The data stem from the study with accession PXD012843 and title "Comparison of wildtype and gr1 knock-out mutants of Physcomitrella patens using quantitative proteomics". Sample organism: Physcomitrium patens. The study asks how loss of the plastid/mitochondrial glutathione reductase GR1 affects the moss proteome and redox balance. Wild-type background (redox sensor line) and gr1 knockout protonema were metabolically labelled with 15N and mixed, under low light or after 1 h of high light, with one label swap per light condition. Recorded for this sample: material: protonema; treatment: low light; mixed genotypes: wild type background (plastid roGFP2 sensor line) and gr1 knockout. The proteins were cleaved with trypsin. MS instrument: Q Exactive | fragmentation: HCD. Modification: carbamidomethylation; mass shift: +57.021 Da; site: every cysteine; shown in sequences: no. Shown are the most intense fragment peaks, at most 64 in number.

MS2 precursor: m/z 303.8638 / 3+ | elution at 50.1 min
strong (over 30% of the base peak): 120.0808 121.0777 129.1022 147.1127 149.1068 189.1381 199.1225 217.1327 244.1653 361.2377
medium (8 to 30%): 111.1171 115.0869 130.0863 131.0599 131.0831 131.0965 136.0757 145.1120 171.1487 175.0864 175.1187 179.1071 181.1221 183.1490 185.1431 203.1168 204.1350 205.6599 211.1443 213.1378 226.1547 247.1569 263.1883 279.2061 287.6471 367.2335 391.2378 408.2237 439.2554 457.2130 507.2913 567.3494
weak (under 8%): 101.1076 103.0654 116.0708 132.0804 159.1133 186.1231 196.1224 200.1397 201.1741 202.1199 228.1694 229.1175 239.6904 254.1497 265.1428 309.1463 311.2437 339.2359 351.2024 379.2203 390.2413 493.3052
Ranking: {"VKPIIDPK": "90%"}
Modifications: none; Formula: C43H76N10O11; Calculated mass: 908.5695 Da; Precursor mass error: +0.1 ppm; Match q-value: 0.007; Source protein: Enoyl reductase (ER) domain-containing protein (LOC112285054, A0A2K1KCY1); Protein positions: 379-386; Protein's organism: Physcomitrium patens; Neutral mass: 908.570 Da; Order not fixed by the main ion series: V1-K2, P3-D6
Peak identities: 101.1076 (immonium K) | 129.1022 (y1-H2O+) | 130.0863 (y1-NH3+) | 147.1127 (y1+) | 211.1443 (b2-NH3+) | 226.1547 (y2-H2O+) | 228.1694 (b2+) | 244.1653 (y2+) | 567.3494 (y5-H2O+)